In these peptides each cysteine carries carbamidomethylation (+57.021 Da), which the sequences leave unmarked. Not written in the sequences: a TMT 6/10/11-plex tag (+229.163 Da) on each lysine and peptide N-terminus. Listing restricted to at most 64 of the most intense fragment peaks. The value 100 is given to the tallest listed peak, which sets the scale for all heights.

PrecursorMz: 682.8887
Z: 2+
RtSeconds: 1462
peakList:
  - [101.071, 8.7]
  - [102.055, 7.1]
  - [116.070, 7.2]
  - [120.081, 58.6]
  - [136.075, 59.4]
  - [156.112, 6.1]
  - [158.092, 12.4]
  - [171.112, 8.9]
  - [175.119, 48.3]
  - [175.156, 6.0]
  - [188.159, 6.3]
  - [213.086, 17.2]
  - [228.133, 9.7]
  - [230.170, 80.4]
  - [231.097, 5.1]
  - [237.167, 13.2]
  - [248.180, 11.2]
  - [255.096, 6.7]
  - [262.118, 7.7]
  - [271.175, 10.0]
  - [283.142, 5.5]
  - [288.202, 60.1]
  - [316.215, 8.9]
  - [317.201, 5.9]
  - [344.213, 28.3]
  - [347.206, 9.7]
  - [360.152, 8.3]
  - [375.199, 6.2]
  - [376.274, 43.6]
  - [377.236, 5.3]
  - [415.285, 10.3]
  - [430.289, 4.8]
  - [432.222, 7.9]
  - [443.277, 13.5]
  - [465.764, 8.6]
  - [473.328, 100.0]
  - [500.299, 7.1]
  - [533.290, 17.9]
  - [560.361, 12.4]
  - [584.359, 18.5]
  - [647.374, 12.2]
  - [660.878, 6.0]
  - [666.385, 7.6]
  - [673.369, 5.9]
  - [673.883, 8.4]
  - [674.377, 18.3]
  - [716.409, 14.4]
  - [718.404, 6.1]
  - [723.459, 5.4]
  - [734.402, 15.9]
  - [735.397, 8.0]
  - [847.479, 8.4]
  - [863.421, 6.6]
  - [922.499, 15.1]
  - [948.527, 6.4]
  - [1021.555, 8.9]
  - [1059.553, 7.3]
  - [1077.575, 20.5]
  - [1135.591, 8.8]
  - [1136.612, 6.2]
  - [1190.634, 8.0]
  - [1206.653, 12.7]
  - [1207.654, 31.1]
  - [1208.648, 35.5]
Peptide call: NVGFSLTEIR (0.99)
Modifications: only the fixed ones; Chemical formula: C58[13C]4H102N15[15N]O18; Monoisotopic mass: 1363.7663 Da; Explained intensity: 45%; Backbone bonds with an ion: 9 of 9; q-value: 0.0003; Neutral mass: 1363.763 Da
Peak assignments: y1+ +R at 175.12, y2+ +I at 288.20, y6+ at 718.40, y8+ +GF at 922.50, y9+ +V at 1021.56, b1+ +N at 344.21, b2+ +V at 443.28, b3+ +G at 500.30, b4+ +F at 647.37, b5+ +S at 734.40, b6+ +L at 847.48, b7+ +T at 948.53, b8+ +E at 1077.58, y1-NH3+ at 158.09, y2-NH3+ at 271.18, b8-H2O+ at 1059.55, a1+ at 316.22, a2+ at 415.29, p-H2O++ at 673.88, p-NH3++ at 674.38, immonium E at 102.06, immonium F at 120.08, tag ion at 230.17

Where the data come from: The sample under study is from Qipengyuania flava. The sample: strain: 21-3; genome: CP032228; material: cells; genotype: wild type; medium: 2216E marine broth in artificial seawater. The proteins had been digested by trypsin. The peptide ions were fragmented by HCD; the mass spectrometer was Q Exactive Plus.